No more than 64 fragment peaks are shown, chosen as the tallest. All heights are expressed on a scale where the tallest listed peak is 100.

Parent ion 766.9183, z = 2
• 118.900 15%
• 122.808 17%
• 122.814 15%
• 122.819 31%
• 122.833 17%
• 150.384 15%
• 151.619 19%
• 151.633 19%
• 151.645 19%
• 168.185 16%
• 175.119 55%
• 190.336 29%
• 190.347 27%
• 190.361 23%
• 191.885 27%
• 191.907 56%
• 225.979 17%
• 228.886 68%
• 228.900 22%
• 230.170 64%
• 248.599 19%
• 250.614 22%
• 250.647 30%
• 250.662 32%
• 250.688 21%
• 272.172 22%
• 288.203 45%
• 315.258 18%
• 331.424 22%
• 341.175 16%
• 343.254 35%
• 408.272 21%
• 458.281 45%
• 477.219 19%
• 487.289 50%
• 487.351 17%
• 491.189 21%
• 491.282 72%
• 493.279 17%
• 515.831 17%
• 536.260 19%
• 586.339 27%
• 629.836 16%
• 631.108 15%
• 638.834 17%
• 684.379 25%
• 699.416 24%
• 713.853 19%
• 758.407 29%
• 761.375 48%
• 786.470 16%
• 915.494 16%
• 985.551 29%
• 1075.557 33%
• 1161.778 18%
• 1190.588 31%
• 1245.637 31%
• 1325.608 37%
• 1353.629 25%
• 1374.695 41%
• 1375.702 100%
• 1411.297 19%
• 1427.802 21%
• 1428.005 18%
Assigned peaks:
- 175.12: y1
- 288.20: y2
- 1075.56: y9
- 1190.59: y10
- 343.25: b1
- 458.28: b2
- 586.34: b3
- 985.55: b7
- 1245.64: b9
- 315.26: a1
- 758.41: precursor-NH3 2+
- 230.17: whole tag
Call: (+229.16)-IDQISQAMELR
P(correct): 0.99
Elemental formula: C62[13C]4H114N17[15N]O21S
Monoisotopic mass: 1531.8231 Da
Bonds covered: 6 of 10
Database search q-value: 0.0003
Stretches of unproven order: I4-A7, M8-E9

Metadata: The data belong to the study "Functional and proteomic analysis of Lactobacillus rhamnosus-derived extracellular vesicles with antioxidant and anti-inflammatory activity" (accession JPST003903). Sample origin: Lacticaseibacillus rhamnosus. The sample: strain: BS-Pro-8 (KCTC 15876BP); material: bacterial vesicles (extracellular vesicles and cell-derived vesicles, pooled); method: TMT 6-plex, nano-LC C18, Orbitrap Exploris 480; tmt channels: extracellular vesicles and cell-derived vesicles. Cleaved with trypsin. Fragmentation = HCD.